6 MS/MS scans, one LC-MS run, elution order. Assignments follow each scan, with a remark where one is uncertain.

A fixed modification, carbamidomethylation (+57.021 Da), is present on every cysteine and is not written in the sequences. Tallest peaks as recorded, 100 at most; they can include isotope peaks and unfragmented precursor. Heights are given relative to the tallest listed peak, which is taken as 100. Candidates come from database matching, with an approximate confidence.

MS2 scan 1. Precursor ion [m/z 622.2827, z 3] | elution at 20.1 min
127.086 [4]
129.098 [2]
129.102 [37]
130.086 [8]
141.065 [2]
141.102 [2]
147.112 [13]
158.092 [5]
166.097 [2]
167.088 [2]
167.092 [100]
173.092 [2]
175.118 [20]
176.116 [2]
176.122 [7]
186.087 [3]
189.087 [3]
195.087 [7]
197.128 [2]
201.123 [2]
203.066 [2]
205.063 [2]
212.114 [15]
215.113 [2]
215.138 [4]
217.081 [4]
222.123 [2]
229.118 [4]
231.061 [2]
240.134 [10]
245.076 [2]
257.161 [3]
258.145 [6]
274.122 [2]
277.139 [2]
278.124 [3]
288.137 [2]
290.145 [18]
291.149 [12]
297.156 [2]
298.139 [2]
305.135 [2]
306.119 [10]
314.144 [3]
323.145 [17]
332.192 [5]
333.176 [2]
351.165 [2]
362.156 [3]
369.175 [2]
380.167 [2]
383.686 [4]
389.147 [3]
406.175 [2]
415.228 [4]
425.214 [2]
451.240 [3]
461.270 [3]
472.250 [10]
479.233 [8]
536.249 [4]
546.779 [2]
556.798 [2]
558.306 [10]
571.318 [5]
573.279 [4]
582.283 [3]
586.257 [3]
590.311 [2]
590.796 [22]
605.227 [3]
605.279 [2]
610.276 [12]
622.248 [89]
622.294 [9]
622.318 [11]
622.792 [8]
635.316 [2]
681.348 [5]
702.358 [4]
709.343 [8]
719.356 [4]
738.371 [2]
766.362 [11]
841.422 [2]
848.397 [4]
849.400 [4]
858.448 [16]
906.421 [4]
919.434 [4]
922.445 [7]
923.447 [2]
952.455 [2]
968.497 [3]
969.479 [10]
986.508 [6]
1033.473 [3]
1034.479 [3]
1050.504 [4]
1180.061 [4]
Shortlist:
* EKEISDDEAEEEKGEK - 99%
Elemental formula: C75H121N19O36
Bonds covered: 8 of 15
Measured neutral mass: 1863.826 Da
Peak identities:
147.112: y(1)+
333.176: y(3)+
167.092: y(3)++
461.270: y(4)+
590.311: y(5)+
719.356: y(6)+
848.397: y(7)+
919.434: y(8)+
258.145: b(2)+
129.102: y(1)-H2O+
130.086: y(1)-NH3+
240.134: b(2)-H2O+
369.175: b(3)-H2O+
849.400: y(7)+ M+1

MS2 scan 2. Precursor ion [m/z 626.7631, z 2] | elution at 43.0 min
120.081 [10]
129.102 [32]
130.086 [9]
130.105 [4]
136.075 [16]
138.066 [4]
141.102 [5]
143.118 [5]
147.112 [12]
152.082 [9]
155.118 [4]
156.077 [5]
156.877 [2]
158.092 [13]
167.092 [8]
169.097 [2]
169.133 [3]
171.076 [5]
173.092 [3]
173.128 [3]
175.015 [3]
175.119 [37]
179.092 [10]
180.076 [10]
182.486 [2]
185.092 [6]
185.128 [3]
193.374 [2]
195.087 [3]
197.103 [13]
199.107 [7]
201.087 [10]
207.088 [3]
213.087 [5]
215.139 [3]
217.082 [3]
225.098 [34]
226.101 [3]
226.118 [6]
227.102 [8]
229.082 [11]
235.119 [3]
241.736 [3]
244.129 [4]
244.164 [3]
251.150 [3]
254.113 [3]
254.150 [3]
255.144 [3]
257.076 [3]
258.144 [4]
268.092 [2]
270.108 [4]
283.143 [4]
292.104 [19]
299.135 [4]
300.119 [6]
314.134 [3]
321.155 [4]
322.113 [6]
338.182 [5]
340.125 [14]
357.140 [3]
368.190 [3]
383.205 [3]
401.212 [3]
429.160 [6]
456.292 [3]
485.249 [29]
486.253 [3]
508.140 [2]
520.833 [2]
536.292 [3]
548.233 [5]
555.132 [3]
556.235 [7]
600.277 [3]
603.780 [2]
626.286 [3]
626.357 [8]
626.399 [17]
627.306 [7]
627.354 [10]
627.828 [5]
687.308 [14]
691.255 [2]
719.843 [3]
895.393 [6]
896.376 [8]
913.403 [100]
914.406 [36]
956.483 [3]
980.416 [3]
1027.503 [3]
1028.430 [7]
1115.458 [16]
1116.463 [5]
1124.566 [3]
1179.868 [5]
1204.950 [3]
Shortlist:
* HSDPESDFYR - 99%
Elemental formula: C54H73N15O20
Bonds covered: 8 of 9
Measured neutral mass: 1251.512 Da
Peak identities:
175.119: y(1)+
338.182: y(2)+
485.249: y(3)+
600.277: y(4)+
687.308: y(5)+
913.403: y(7)+
1028.430: y(8)+
1115.458: y(9)+
225.098: b(2)+
340.125: b(3)+
158.092: y(1)-NH3+
321.155: y(2)-NH3+
895.393: y(7)-H2O+
896.376: y(7)-NH3+
207.088: b(2)-H2O+
322.113: b(3)-H2O+
197.103: a(2)+
185.092: internal DP-CO
199.107: internal PE-CO
213.087: internal DP
217.082: internal ES
227.102: internal PE
300.119: internal SDP
314.134: internal PES
429.160: internal SDPE
120.081: Imm-F
136.075: Imm-Y
226.101: b(2)+ M+1
486.253: y(3)+ M+1
914.406: y(7)+ M+1
1116.463: y(9)+ M+1

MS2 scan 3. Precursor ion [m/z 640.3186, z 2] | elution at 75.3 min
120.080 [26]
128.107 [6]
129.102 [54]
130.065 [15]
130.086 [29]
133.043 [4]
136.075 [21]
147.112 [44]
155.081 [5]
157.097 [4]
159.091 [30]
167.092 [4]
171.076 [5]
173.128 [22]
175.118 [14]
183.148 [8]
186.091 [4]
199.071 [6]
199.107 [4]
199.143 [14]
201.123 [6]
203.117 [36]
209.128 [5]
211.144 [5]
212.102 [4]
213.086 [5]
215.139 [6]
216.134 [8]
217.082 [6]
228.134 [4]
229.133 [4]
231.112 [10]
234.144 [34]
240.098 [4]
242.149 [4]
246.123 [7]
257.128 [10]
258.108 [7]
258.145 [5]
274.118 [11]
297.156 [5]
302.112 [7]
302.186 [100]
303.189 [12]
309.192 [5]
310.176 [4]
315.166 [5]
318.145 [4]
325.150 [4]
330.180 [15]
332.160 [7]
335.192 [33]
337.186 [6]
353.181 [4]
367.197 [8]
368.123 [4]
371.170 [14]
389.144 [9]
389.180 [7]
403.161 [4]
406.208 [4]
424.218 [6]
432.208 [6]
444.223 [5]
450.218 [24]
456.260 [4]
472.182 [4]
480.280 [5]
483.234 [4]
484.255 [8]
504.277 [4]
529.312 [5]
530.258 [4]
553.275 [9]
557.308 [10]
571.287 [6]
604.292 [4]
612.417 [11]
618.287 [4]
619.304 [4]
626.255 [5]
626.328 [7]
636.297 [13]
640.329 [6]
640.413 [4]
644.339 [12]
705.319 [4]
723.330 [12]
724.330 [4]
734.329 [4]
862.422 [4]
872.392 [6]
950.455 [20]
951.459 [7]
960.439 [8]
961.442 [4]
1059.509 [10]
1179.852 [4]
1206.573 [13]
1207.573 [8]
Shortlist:
* KLGGSGGSNGSSSGK - 60%
Measured neutral mass: 1278.623 Da
Peak identities:
147.112: y(1)+
636.297: y(7)+
723.330: y(8)+
557.308: b(7)+
644.339: b(8)+
129.102: y(1)-H2O+
130.086: y(1)-NH3+
618.287: y(7)-H2O+
705.319: y(8)-H2O+
626.328: b(8)-H2O+
529.312: a(7)+
724.330: y(8)+ M+1

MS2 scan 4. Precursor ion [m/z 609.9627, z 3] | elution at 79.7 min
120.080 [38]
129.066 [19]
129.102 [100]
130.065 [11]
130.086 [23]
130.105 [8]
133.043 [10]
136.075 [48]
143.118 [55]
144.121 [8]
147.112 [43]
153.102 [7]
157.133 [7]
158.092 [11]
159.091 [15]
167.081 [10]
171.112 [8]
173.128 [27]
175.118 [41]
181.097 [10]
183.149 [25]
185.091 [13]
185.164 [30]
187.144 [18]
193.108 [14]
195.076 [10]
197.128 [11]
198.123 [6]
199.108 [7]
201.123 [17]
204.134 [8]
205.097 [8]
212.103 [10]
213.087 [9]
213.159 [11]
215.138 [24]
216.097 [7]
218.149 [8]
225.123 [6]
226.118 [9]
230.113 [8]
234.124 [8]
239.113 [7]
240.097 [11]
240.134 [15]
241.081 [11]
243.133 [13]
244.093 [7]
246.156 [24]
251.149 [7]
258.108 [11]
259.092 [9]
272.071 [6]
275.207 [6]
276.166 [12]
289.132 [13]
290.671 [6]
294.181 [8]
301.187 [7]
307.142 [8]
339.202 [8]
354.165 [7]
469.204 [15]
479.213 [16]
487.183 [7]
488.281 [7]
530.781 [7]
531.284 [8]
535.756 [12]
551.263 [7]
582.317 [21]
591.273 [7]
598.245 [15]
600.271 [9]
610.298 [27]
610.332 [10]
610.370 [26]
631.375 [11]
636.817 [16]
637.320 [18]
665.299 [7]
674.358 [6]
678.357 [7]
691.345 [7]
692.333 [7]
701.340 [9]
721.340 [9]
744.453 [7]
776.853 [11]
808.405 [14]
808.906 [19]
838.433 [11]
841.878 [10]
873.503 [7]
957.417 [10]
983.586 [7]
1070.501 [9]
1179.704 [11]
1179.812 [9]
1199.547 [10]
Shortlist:
* DPQQEPMEEIENLKK - 90%
Elemental formula: C77H126N20O29S
Bonds covered: 8 of 14
Measured neutral mass: 1826.866 Da
Peak identities:
147.112: y(1)+
275.207: y(2)+
631.375: y(5)+
744.453: y(6)+
873.503: y(7)+
808.405: y(13)++
213.087: b(2)+
469.204: b(4)+
598.245: b(5)+
129.102: y(1)-H2O+
130.086: y(1)-NH3+
195.076: b(2)-H2O+
185.091: a(2)+
130.105: y(1)-H2O+ M+1
808.906: y(13)++ M+1

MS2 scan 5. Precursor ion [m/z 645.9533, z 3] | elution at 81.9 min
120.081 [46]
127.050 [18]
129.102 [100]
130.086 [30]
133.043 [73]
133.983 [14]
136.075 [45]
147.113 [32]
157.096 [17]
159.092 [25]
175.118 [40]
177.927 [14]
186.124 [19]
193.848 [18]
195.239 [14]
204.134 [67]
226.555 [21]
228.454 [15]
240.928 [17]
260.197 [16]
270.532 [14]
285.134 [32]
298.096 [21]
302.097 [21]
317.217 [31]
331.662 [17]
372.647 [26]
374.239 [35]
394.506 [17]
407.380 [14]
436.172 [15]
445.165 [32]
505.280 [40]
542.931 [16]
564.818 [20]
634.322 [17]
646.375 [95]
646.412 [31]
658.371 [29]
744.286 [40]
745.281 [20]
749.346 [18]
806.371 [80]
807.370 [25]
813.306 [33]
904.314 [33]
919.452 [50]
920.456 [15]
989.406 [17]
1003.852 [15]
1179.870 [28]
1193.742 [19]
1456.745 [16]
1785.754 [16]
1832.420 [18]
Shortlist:
* FHCQNGCILGDEMGLGK - 99%
Elemental formula: C80H126N24O26S3
Bonds covered: 13 of 16
Measured neutral mass: 1934.838 Da
Peak identities:
147.113: y(1)+
204.134: y(2)+
317.217: y(3)+
374.239: y(4)+
505.280: y(5)+
634.322: y(6)+
749.346: y(7)+
806.371: y(8)+
919.452: y(9)+
285.134: b(2)+
445.165: b(3)+
744.286: b(6)+
372.647: b(6)++
904.314: b(7)+
129.102: y(1)-H2O+
130.086: y(1)-NH3+
186.124: y(2)-H2O+
298.096: internal HC
302.097: internal GDE
120.081: Imm-F
133.043: Imm-C(cam)
807.370: y(8)+ M+1
920.456: y(9)+ M+1

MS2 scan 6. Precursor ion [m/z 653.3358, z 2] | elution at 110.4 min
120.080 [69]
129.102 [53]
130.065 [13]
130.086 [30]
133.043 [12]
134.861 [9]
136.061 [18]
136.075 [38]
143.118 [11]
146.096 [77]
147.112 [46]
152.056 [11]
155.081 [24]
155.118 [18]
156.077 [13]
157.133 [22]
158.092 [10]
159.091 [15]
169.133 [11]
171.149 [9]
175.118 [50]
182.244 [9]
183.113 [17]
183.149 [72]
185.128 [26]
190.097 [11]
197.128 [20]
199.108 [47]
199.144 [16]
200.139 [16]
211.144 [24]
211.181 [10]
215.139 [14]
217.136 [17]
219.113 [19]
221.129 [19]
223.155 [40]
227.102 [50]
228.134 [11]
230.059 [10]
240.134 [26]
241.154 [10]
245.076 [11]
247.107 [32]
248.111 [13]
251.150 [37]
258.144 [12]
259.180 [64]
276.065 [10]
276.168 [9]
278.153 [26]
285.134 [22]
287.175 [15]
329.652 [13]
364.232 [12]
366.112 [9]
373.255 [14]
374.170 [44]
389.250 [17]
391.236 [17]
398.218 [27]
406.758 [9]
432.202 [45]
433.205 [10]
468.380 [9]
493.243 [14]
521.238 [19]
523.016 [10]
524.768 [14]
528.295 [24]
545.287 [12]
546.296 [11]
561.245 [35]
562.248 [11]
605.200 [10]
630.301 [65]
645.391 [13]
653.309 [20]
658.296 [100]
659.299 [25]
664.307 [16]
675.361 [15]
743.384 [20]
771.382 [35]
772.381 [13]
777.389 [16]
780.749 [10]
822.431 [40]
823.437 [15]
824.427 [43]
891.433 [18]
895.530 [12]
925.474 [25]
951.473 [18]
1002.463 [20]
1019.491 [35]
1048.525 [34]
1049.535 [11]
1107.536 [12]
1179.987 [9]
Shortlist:
* GSIPEFFHIMK - 99%
Elemental formula: C62H92N14O15S
Bonds covered: 8 of 10
Measured neutral mass: 1304.657 Da
Peak identities:
147.112: y(1)+
278.153: y(2)+
391.236: y(3)+
528.295: y(4)+
675.361: y(5)+
822.431: y(6)+
951.473: y(7)+
1048.525: y(8)+
524.768: y(8)++
258.144: b(3)+
129.102: y(1)-H2O+
130.086: y(1)-NH3+
240.134: b(3)-H2O+
120.080: Imm-F
823.437: y(6)+ M+1
1049.535: y(8)+ M+1

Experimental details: The sample was sourced from Homo sapiens. The study characterises S656, a molecular glue degrader that drives CRL4-dependent degradation of cyclin K, found in a phenotypic screen of primary acute myeloid leukemia specimens. Whole-proteome mass spectrometry compared OCI-AML5 cells treated for 5 hours with 8 µM S656 or DMSO vehicle in biological triplicate. Sample details: strain: OCI-AML5; material: cells. Enzyme used for proteolysis: trypsin. Instrument: Q Exactive HF (fragmentation by HCD).